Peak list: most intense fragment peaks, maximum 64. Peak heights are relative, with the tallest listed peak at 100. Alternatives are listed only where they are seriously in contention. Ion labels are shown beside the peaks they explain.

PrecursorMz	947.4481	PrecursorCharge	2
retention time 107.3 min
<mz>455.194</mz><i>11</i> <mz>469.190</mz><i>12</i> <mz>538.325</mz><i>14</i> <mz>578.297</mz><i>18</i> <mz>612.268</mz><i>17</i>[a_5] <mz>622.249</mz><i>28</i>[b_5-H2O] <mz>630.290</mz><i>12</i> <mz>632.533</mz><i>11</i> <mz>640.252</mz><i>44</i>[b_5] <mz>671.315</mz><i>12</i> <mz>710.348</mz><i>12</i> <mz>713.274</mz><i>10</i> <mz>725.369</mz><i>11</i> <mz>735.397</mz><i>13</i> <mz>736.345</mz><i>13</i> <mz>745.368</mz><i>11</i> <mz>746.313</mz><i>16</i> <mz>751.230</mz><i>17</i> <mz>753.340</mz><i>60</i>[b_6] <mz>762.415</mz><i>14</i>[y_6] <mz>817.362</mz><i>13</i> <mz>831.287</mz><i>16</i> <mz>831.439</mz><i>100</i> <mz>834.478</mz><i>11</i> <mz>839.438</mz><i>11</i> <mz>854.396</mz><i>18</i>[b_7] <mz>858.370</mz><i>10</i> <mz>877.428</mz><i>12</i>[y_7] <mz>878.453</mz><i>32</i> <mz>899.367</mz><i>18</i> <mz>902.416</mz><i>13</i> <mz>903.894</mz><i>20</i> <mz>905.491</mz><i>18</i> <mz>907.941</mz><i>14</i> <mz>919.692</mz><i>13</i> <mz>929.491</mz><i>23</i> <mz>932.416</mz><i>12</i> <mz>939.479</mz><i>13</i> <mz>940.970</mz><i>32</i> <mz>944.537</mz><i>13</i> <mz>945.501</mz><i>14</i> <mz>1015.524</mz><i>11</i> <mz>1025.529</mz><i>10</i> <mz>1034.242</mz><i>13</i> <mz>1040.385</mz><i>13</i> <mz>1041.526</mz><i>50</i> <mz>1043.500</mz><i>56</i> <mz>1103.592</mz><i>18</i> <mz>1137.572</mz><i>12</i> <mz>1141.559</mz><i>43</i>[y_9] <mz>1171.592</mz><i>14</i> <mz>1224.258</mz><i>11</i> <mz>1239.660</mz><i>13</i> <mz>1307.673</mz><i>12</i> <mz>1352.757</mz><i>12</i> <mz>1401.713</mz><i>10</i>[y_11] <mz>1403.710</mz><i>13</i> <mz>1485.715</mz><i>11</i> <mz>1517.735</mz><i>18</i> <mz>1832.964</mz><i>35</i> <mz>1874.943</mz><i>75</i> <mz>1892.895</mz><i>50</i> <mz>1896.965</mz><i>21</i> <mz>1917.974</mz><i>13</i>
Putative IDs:
1. TEFDFITYDNQLLM[Oxidation]K: 0.90
Modifications: oxidation on M14 | Formula: C86H128N18O28S | Monoisotopic mass: 1892.8866 Da | Bonds covered: 6 of 14 | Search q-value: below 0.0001 | Organism: Homo sapiens | Observed mass: 1892.882 Da | Order taken from the database: T1-D4, N10-K15

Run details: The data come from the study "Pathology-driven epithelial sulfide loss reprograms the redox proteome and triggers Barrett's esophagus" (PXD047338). The sample under study is from Homo sapiens. Sample conditions: material: esophageal biopsy. Proteolysis: trypsin. Instrument: timsTOF Pro 2.